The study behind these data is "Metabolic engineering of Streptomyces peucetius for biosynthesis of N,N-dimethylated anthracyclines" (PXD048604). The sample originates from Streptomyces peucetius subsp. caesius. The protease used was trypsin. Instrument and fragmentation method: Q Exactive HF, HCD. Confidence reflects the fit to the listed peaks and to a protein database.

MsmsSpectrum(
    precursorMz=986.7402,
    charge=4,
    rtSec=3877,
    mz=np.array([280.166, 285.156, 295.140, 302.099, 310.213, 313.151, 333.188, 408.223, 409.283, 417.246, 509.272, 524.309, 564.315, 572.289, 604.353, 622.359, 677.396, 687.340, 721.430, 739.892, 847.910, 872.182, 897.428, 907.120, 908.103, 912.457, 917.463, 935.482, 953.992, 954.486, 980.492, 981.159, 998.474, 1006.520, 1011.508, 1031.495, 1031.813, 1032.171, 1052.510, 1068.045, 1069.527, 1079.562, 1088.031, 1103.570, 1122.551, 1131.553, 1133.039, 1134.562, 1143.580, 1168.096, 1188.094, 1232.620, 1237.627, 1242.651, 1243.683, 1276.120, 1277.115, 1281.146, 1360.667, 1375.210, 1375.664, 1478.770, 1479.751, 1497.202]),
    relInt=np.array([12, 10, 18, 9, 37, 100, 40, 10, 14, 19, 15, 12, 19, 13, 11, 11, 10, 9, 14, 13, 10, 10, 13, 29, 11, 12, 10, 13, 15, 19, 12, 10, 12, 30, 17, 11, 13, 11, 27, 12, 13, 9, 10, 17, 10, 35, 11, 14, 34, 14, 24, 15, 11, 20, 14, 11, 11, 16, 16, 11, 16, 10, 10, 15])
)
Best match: VMPNTPVLVDEGMSVISAGSHATGDHVVHAEEIFGGVGK (high)
PTMs: none
Calculated mass: 3942.9244 Da
Share of listed intensity explained: 57%
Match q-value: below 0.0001
Precursor neutral mass: 3942.932 Da
Peak labels: PNT-H2O internal = 295.14 | DEG internal = 302.10 | PVL internal = 310.21 | PNT internal = 313.15 | PVLV internal = 409.28 | y5+ = 417.25 | PNTPV internal = 509.27 | PVLVD internal = 524.31 | y6+ = 564.32 | y11++ = 572.29 | PNTPVL internal = 622.36 | y7+ = 677.40 | y14++ = 739.89 | y9-H2O+ = 917.46 | y9+ = 935.48 | y19++ = 980.49 | y30+++ = 998.47 | y10+ = 1006.52 | y31+++ = 1031.50 | y21++ = 1052.51 | y22++ = 1088.03 | y23-H2O++ = 1122.55 | y23++ = 1131.55 | y34+++ = 1134.56 | y11+ = 1143.58 | y24++ = 1188.09 | y25++ = 1237.63 | y12+ = 1242.65 | y26++ = 1281.15 | y14+ = 1478.77 | y30++ = 1497.20